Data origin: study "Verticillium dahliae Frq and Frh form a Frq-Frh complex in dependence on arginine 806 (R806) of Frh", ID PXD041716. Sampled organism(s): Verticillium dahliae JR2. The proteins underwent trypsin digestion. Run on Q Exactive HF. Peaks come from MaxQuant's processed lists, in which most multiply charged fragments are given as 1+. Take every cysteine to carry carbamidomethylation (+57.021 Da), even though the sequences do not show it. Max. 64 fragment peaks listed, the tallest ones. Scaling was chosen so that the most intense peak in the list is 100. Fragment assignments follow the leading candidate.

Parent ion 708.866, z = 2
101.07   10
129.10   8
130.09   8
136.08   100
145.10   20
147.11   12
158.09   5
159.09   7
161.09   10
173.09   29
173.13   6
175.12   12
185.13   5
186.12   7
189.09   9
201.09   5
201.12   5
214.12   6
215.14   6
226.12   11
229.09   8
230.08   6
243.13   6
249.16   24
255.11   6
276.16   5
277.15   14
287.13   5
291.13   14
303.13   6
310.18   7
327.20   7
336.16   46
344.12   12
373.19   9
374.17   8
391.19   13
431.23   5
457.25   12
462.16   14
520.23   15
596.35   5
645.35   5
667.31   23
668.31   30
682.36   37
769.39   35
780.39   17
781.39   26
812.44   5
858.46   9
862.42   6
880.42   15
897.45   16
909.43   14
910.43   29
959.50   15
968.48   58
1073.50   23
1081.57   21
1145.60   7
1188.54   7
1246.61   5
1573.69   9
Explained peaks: 147.11: y1; 310.18: y2; 457.25: y3; 682.36: y5; 769.39: y6; 897.45: y7; 968.48: y8; 1081.57: y9; 173.09: b2; 336.16: b3; 129.10: y1-18; 130.09: y1-17; 880.42: y7-17; 431.23: b4-18; 145.10: a2; 185.13: int LA; 226.12: int PQ; 249.16: int YL-28; 277.15: int YL; 287.13: int AQS; 373.19: int PQF; 101.07: Q immonium; 136.08: Y immonium
Suggested sequence: TAYLAQSPQFYK 0.90
Elemental formula: C67H97N15O19
Monoisotopic mass: 1415.7085 Da
Cleavages seen: 9 of 11
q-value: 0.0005
Protein match: Aspartate--tRNA ligase, cytoplasmic (BJF96_g3800, A0A2J8C7E0)
Residues: 323-334
Taxon: Verticillium dahliae